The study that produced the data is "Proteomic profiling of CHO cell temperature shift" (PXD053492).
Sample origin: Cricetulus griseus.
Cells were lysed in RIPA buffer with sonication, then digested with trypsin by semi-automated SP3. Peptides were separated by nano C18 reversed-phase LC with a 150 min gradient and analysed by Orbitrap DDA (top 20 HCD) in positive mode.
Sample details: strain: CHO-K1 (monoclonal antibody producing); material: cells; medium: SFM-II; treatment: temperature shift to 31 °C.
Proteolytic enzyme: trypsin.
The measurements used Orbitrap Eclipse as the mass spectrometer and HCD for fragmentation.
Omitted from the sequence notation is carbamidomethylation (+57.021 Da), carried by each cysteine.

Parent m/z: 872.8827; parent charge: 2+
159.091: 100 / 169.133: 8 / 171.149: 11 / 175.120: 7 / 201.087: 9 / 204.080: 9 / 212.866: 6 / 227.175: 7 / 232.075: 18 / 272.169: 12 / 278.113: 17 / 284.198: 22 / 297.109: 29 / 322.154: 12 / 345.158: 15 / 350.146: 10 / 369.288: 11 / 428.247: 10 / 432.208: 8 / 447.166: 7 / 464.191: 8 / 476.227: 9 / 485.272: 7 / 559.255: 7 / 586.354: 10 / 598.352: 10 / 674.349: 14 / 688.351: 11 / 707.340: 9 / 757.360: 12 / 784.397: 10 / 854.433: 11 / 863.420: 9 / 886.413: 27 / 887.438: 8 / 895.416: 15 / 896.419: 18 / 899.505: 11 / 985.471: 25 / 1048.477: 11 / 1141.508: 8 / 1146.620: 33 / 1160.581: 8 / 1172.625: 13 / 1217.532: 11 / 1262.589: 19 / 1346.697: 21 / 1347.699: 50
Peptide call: CALGGQGLEVYNWYD
How sure: 99%
Modifications: only the fixed ones | Calculated mass: 1743.7563 Da | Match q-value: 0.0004
Ions assigned: 159.091 (Imm-W) | 204.080 (a2) | 232.075 (b2) | 297.109 (y2) | 345.158 (b3) | 464.191 (internal YNW) | 757.360 (b8) | 886.413 (b9) | 985.471 (b10) | 1262.589 (b12)